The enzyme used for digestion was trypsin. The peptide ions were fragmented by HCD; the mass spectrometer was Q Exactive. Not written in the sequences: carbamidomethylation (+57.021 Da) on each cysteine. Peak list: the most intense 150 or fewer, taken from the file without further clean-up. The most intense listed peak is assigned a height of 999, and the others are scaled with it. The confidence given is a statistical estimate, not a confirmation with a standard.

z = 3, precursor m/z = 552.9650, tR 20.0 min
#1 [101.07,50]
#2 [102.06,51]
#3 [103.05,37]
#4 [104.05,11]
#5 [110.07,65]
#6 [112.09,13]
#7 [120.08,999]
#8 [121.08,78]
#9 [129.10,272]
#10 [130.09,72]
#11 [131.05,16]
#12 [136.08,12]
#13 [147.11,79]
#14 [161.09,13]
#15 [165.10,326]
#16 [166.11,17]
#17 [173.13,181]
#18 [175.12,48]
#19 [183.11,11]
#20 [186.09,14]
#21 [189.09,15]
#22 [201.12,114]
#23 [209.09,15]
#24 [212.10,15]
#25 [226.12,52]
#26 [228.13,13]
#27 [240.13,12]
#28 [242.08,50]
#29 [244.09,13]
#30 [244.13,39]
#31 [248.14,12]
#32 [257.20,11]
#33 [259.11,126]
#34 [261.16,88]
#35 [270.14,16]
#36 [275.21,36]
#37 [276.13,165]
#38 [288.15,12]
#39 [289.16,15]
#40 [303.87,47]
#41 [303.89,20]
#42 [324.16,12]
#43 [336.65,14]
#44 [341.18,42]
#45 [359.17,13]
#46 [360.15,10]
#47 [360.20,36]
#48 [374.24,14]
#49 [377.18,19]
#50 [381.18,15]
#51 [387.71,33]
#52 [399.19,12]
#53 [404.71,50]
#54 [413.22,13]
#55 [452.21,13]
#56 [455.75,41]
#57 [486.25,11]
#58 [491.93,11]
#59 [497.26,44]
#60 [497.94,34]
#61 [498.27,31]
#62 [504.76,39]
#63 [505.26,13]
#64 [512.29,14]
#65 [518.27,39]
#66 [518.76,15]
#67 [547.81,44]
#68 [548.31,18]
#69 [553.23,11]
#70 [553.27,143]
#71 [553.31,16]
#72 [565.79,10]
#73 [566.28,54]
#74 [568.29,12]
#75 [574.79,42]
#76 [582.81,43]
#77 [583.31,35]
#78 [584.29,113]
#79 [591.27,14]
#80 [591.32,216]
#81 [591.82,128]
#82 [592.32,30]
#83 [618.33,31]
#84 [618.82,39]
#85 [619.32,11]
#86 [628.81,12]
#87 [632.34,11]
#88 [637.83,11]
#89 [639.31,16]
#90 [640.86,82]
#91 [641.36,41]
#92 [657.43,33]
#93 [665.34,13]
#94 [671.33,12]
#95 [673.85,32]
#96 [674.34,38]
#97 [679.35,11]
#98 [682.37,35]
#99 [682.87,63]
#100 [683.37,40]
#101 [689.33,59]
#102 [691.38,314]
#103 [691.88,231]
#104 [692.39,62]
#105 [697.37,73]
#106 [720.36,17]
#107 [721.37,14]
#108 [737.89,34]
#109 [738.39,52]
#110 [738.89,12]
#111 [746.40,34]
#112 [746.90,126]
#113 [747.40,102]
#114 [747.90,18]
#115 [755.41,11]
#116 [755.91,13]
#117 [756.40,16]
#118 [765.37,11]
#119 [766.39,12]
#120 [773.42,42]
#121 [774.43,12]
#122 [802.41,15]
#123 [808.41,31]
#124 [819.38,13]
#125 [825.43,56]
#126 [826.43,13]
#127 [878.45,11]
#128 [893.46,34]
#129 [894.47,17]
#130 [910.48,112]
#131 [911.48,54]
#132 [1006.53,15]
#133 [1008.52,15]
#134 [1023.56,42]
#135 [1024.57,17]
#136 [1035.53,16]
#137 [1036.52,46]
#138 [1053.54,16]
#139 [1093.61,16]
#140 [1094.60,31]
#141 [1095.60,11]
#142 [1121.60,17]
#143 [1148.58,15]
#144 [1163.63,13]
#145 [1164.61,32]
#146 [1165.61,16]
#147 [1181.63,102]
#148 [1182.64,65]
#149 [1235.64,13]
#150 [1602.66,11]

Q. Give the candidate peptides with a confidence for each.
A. FQTVSALHRENLNK [0.99]

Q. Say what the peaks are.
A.
| m/z | ion |
|---|---|
| 101.07 | immonium Q |
| 102.06 | immonium E |
| 110.07 | immonium H |
| 112.09 | immonium R-17 |
| 120.08 | immonium F |
| 121.08 | immonium F+i |
| 129.10 | y1-18 |
| 130.09 | y1-17 |
| 147.11 | y1 |
| 173.13 | TV-28 internal |
| 183.11 | TV-18 internal |
| 201.12 | TV internal |
| 228.13 | NL internal |
| 244.09 | EN internal |
| 244.13 | y2-17 |
| 248.14 | a2 |
| 259.11 | b2-17 |
| 261.16 | y2 |
| 270.14 | TVS-18 internal |
| 276.13 | b2 |
| 288.15 | TVS internal |
| 359.17 | b3-18 |
| 360.15 | b3-17 |
| 374.24 | y3 |
| 377.18 | b3 |
| 455.75 | y7^2 |
| 512.29 | y8^2 |
| 547.81 | y9^2 |
| 548.31 | y9^2+i |
| 582.81 | y10-17^2 |
| 583.31 | y10-17^2+i |
| 591.32 | y10^2 |
| 591.82 | y10^2+i |
| 592.32 | y10^2+2i |
| 632.34 | y11-17^2 |
| 640.86 | y11^2 |
| 641.36 | y11^2+i |
| 682.37 | y12-18^2 |
| 682.87 | y12-17^2 |
| 683.37 | y12-17^2+i |
| 691.38 | y12^2 |
| 691.88 | y12^2+i |
| 746.40 | y13-18^2 |
| 755.41 | y13^2 |
| 755.91 | y13^2+i |
| 756.40 | y6-17 |
| 773.42 | y6 |
| 774.43 | y6+i |
| 893.46 | y7-17 |
| 894.47 | y7-17+i |
| 910.48 | y7 |
| 911.48 | y7+i |
| 1006.53 | y8-17 |
| 1023.56 | y8 |
| 1024.57 | y8+i |
| 1094.60 | y9 |
| 1095.60 | y9+i |
| 1163.63 | y10-18 |
| 1164.61 | y10-17 |
| 1165.61 | y10-17+i |
| 1181.63 | y10 |
| 1182.64 | y10+i |

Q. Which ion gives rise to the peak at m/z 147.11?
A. The peak at m/z 147.11 is the ion y1, which here means the last residue (K), charge 1+.

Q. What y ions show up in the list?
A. y1, y2, y3, y6, y7, y8, y9, y10, y11, y12 and y13.